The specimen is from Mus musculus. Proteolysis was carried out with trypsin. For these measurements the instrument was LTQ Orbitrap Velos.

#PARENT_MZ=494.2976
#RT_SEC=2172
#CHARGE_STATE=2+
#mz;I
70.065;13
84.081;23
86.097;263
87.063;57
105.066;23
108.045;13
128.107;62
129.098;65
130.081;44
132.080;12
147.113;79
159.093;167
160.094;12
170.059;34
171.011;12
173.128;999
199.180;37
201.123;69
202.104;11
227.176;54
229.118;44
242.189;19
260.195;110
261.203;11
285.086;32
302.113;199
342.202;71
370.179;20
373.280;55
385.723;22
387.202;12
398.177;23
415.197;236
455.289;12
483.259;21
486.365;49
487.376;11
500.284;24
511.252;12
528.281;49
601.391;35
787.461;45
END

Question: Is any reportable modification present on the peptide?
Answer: None.

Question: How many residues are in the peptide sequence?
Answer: Residue count: 8.

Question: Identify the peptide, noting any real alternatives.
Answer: SIWDLLLK - 95%

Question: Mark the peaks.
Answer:
  173.13 a2
  86.10 imm(L/I)
  415.20 internal IWD
  302.11 internal WD
  159.09 imm(W)
  260.20 y2
  147.11 y1
  342.20 internal DLL
  201.12 b2
  373.28 y3
  227.18 internal LL
  528.28 internal IWDL
  486.37 y4
  229.12 internal DL
  199.18 internal LL-CO
  601.39 y5
  84.08 imm(K-NH3)
  385.72 y6-NH3++
  455.29 internal DLLL
  387.20 b3
  160.09 imm(W) M+1